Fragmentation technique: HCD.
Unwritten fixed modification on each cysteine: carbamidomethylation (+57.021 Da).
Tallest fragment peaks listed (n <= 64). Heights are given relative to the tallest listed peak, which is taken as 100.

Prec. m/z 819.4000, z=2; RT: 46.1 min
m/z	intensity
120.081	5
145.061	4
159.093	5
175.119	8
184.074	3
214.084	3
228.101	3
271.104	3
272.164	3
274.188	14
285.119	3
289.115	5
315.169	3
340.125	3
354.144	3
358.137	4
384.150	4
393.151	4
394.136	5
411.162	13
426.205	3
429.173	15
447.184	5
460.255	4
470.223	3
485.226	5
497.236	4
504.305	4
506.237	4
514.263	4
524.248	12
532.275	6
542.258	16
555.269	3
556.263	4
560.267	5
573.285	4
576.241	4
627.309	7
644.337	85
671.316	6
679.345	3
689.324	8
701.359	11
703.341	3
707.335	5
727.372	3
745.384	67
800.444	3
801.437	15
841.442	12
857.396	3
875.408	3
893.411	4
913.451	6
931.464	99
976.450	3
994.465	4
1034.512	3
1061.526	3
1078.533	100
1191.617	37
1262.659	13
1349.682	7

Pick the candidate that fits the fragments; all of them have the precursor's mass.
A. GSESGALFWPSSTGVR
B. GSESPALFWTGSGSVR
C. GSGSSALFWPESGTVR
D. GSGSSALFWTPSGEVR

The peptide is GSGSSALFWTPSGEVR (D).

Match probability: 99%
Ion assignments:
m/z 175.119: y1+
m/z 274.188: y2+
m/z 460.255: y4+
m/z 644.337: y6+
m/z 745.384: y7+
m/z 931.464: y8+
m/z 1078.533: y9+
m/z 1191.617: y10+
m/z 1262.659: y11+
m/z 1349.682: y12+
m/z 145.061: b2+
m/z 289.115: b4+
m/z 447.184: b6+
m/z 560.267: b7+
m/z 707.335: b8+
m/z 893.411: b9+
m/z 994.465: b10+
m/z 627.309: y6-NH3+
m/z 727.372: y7-H2O+
m/z 913.451: y8-H2O+
m/z 184.074: b3-H2O+
m/z 271.104: b4-H2O+
m/z 358.137: b5-H2O+
m/z 429.173: b6-H2O+
m/z 542.258: b7-H2O+
m/z 689.324: b8-H2O+
m/z 875.408: b9-H2O+
m/z 976.450: b10-H2O+
m/z 532.275: a7+
m/z 679.345: a8+
m/z 470.223: int. PSGEV
m/z 120.081: imm(F)
m/z 159.093: imm(W)